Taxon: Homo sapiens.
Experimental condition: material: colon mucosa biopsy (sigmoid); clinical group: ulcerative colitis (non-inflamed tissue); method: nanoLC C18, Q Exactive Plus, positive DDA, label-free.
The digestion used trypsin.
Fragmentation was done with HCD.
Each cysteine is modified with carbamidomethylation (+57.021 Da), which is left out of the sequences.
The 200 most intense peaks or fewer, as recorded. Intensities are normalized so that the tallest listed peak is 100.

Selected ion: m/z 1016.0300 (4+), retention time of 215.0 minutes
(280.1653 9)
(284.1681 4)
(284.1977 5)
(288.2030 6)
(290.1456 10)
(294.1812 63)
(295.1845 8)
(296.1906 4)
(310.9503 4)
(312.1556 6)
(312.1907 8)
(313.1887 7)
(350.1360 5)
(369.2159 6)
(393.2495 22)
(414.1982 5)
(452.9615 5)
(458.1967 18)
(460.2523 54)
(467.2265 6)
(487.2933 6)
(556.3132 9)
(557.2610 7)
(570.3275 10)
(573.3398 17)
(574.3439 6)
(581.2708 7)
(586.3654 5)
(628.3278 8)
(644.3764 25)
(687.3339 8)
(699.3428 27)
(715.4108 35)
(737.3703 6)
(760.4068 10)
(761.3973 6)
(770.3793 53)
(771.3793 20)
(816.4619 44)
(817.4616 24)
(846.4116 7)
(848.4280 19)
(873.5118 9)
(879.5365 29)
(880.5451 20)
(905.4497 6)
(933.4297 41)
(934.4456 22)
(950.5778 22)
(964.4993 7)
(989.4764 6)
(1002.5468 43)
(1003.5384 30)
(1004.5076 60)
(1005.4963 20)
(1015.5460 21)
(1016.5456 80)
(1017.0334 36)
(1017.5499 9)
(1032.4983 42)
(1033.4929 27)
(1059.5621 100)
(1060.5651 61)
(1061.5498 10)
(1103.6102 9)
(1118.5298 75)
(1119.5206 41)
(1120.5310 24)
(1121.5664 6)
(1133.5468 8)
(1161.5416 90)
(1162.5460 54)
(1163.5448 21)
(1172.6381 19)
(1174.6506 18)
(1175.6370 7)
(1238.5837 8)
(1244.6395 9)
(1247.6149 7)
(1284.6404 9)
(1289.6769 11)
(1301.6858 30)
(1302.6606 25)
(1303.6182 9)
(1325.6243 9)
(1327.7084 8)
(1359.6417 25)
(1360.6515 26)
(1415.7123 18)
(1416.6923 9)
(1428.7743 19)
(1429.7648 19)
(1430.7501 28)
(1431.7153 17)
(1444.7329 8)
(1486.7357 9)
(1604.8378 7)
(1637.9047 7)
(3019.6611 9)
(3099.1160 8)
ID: IPYKVVARREGDVAACYANPSLAQEELGWTAALGLDR picked at isotope +1
Assignment confidence: 0.90
Modifications: only the fixed ones; Chemical formula: C179H283N51O55S; Calculated monoisotopic mass: 4059.0636 Da; Bonds covered: 11 of 36; Observed mass: 4060.091 Da (M+1 peak); Residues the ladder does not order: I1-Q24, G34-L35, D36-R37
Peak identities:
ion	m/z
y2	290.1456
y4	460.2523
y5	573.3398
y6	644.3764
y7	715.4108
y8	816.4619
y9	1002.5468
y10	1059.5621
y11	1172.6381
y12	1301.6858
y13	1430.7501
b26 2+	1444.7329
y5-NH3	556.3132
y12-NH3	1284.6404
internal-LGL	284.1977
internal-LAQ	313.1887
internal-PSLA	369.2159
y5 M+1	574.3439
y8 M+1	817.4616
y10 M+1	1060.5651